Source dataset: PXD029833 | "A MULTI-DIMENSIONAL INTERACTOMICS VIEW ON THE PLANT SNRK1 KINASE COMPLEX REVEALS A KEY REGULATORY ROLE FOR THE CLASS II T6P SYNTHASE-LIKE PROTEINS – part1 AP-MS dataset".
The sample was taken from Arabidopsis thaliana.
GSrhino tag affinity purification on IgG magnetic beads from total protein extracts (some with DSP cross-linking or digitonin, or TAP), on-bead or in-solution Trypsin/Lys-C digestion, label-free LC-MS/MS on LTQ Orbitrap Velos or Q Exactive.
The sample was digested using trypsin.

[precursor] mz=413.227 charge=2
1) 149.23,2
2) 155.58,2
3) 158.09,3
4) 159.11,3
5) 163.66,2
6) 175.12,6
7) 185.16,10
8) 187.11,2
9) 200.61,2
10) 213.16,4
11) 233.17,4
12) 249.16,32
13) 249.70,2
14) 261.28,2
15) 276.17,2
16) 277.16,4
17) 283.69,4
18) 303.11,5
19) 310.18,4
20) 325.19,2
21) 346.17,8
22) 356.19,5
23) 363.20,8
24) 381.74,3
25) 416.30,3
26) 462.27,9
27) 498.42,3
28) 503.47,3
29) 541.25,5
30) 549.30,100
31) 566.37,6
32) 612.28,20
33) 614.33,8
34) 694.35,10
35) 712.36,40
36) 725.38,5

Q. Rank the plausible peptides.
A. IYSVSTR, confident, 99%

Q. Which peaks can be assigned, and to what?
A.
549.30,y5
712.36,y6
249.16,a2
694.35,y6-18
462.27,y4
346.17,b3-18
363.20,y3
175.12,y1
277.16,b2
159.11,SV-28 internal
158.09,y1-17
276.17,y2
187.11,SV internal

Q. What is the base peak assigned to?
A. The peak at m/z 549.30 is y5: the last 5 residues (SVSTR), charge 1+.

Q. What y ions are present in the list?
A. y1, y2, y3, y4, y5 and y6.